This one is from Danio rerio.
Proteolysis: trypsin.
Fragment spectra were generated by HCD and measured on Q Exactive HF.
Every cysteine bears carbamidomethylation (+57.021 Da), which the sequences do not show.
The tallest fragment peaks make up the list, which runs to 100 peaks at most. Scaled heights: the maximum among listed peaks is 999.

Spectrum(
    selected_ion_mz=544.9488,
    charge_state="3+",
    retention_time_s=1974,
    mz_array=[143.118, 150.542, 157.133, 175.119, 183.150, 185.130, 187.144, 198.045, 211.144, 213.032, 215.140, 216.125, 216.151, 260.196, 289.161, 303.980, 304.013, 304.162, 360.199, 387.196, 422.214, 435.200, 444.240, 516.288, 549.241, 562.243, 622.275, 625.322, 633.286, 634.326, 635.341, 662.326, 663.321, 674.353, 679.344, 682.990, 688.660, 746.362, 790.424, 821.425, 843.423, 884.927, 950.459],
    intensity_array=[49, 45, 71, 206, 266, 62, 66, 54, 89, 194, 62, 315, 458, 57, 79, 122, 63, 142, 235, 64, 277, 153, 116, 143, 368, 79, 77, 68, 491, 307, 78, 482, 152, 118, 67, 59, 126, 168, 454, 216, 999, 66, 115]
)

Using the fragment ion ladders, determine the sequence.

Precursor m/z 544.9488 at 3+ works out to 1631.825 Da neutral mass.

y-ion ladder, read starting at the C-terminus, from H2O plus a proton (19.018):
y1 175.119: +156.101 = R
y2 304.162: +129.043 = E
y4 562.243: +258.081 = possibly E + E
y5 633.286: +71.043 = A
y6 746.362: +113.076 = L/I
y7 843.423: +97.061 = P
MH+ minus the last y ion: 789.41 = residues not identified by this step

The b ladder begins at 1.007 (a proton) and is read from the N-terminus:
b ion 435.200: +434.193 = residues not identified by this step
b ion 549.241: +114.041 = N
b ion 662.326: +113.085 = L/I
b ion 790.424: +128.098 = K

Result: <434.193>NLKPLA<258.081>ER, incomplete where a mass is shown. L is written for L/I.

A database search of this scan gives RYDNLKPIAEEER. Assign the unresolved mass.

Gap 434.193 -> RYD (434.191)
Gap 258.081 -> EE (258.085)
Whole peptide: calculated 1631.827 Da, measured 1631.825.

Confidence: 0.99
Ions assigned: {"internal-IA-CO": 157.133, "y1": 175.119, "internal-PI-CO": 183.150, "internal-IA": 185.130, "internal-PI": 211.144, "y2": 304.162, "b6-NH3++": 387.196, "y7++": 422.214, "b3": 435.200, "b7++": 444.240, "b4": 549.241, "y4": 562.243, "y5": 633.286, "b5": 662.326, "y6": 746.362, "b6": 790.424, "y7": 843.423}